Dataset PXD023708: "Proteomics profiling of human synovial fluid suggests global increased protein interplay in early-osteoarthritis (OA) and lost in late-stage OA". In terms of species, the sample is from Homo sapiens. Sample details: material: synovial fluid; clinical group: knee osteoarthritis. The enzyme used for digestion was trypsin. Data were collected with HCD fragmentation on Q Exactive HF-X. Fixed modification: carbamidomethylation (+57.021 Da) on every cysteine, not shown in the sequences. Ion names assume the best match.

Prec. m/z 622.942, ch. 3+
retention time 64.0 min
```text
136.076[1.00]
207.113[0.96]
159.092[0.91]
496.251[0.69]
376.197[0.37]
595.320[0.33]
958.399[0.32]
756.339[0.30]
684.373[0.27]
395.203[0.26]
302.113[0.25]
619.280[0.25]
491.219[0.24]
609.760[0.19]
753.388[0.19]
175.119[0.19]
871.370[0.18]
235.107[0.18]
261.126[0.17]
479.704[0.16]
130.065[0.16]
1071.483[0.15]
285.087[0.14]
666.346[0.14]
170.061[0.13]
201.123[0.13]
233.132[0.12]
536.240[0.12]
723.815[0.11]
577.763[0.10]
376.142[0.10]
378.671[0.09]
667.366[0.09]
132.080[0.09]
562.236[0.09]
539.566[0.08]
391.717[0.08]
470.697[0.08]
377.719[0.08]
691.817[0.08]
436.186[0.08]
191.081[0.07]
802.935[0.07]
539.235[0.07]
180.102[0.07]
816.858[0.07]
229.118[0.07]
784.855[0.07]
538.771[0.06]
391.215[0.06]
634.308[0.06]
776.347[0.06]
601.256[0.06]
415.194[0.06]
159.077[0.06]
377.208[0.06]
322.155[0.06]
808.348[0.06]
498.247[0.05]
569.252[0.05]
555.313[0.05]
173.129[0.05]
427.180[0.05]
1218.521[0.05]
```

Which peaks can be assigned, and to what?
{"Y immonium": 136.076, "a2": 207.113, "W immonium": 159.092, "y3": 376.197, "y8": 958.399, "y6": 756.339, "internal-WD": 302.113, "y5": 619.280, "y4": 491.219, "y10^2+": 609.760, "y1": 175.119, "y7": 871.370, "b2": 235.107, "internal-IM(+15.99)": 261.126, "y8^2+": 479.704, "y9": 1071.483, "internal-IS": 201.123, "internal-IM(+15.99)-CO": 233.132, "y9^2+": 536.240, "y12^2+": 723.815, "y10-CH4SO^2+": 577.763, "y6^2+": 378.671, "internal-WDIM(+15.99)": 562.236, "y8-H2O^2+": 470.697, "y12-CH4SO^2+": 691.817, "y7^2+": 436.186, "y13^2+": 816.858, "internal-DI": 229.118, "y13-CH4SO^2+": 784.855, "y10-NH3^2+": 601.256, "internal-WDI": 415.194, "y13-NH3^2+": 808.348, "internal-IS-CO": 173.129, "y7-H2O^2+": 427.180, "y10": 1218.521}

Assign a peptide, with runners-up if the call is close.
#1 AYWDIM(+15.99)ISN(+0.98)HQN(+0.98)SNR: 90%
#2 AYWDIM(+15.99)ISN(+0.98)HQNSN(+0.98)R: 5%
Too few site-determining ions to place the modification firmly.

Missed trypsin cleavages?
None were missed.

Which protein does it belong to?
Serum amyloid A-4 protein (SAA4, P35542), residues 38 to 52.

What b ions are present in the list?
b2.

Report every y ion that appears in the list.
y1, y3, y4, y5, y6, y7, y8, y9, y10, y12 and y13.